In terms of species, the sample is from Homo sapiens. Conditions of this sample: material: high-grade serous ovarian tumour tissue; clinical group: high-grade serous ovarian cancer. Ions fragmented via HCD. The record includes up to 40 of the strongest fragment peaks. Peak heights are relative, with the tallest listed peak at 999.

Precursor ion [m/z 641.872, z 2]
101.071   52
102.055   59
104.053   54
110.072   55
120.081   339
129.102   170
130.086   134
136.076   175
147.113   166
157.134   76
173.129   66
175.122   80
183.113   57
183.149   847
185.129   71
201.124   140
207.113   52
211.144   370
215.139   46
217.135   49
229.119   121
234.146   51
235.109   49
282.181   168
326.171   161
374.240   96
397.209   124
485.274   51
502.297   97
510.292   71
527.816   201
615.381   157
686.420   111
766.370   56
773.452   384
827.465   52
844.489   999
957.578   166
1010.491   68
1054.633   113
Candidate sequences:
1. IDPIASAIQNLK (99%)
PTMs: none
Bond coverage: 9 of 11
From protein: TRAF family member-associated NF-kappa-B activator (TANK, Q92844)
Protein positions: 293-304
Taxon: Homo sapiens
Neutral mass: 1281.729 Da
Fragment ions: 147.113 y1; 374.240 y3; 502.297 y4; 615.381 y5; 686.420 y6; 773.452 y7; 844.489 y8; 957.578 y9; 1054.633 y10; 527.816 y10 2+; 229.119 b2; 326.171 b3; 510.292 b5; 129.102 y1-H2O; 130.086 y1-NH3; 485.274 y4-NH3; 827.465 y8-NH3; 201.124 a2; 157.134 IA-CO internal; 183.149 PI-CO internal; 185.129 IA internal; 211.144 PI internal; 282.181 PIA internal; 397.209 DPIA internal; 101.071 imm. Q